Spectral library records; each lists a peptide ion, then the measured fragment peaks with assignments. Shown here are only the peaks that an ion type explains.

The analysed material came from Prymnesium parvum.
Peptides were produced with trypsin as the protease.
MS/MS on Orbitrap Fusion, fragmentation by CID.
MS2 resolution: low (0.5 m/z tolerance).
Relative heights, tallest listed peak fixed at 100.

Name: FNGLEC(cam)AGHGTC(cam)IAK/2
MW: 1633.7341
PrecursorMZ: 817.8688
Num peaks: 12
301.2 9 b3-H2O
319.1 10 b3
491.4 9 y4
592.4 11 y5
649.4 16 y6
687.4 26 y13^2
744.5 10 y14^2
786.4 26 y7
809.3 100 p-H2O^2
843.5 21 y8
986.3 26 b9
1144.5 9 b11
Posterior probability: 99%